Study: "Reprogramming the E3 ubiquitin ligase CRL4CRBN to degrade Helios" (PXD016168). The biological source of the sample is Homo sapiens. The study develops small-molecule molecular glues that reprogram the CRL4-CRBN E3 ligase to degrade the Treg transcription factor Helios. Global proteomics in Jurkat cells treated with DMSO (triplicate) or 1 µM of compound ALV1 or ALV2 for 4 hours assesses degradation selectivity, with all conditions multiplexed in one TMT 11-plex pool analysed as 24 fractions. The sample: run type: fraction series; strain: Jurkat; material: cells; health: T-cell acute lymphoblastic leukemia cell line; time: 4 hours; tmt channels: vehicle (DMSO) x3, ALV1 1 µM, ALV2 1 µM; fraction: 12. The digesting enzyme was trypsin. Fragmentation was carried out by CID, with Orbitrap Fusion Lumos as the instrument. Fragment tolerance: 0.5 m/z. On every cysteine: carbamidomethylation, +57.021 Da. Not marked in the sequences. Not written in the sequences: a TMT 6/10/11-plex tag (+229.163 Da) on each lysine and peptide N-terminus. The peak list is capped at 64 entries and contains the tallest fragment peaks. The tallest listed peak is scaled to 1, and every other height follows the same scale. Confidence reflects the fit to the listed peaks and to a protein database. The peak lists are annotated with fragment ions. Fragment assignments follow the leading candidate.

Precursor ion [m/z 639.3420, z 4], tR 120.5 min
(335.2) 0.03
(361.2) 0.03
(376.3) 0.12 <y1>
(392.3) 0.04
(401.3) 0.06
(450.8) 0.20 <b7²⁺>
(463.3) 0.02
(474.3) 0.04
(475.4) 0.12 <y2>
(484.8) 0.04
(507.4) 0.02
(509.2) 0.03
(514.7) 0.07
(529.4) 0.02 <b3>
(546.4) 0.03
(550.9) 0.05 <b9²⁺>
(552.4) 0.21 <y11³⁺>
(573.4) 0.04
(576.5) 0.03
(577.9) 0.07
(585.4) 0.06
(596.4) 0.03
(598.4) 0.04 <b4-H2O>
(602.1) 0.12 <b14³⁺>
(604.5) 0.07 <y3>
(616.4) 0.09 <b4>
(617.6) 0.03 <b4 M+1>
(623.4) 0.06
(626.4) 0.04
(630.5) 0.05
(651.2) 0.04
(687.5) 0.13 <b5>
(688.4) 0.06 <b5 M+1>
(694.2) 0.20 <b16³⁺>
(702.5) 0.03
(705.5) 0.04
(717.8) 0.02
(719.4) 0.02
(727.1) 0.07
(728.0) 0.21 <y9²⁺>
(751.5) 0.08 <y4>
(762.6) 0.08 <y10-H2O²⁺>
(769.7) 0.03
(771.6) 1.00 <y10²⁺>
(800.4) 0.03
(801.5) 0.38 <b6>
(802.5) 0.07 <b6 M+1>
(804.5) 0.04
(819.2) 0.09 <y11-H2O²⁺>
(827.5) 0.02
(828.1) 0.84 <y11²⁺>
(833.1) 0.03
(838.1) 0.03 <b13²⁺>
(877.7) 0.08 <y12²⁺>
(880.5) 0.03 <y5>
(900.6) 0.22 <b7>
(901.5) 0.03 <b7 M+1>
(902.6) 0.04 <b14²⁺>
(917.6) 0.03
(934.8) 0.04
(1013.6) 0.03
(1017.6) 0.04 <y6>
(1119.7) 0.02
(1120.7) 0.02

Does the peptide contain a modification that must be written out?
No, there is none to report.

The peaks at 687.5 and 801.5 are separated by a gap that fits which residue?
Observed difference: 114.0. Matching residue: asparagine (N). Residue mass: 114.0.

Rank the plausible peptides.
ELGSANVISWNHHEFEVK
P(correct): 99%

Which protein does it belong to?
DnaJ homolog subfamily C member 13 (DNAJC13, O75165), residues 800 to 817.

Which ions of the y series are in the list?
y1, y2, y3, y4, y5, y6, y9, y10, y11 and y12.

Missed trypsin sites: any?
No missed sites.

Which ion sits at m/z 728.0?
Assignment for m/z 728.0: y9²⁺, i.e. the last 9 residues (WNHHEFEVK), charge 2+.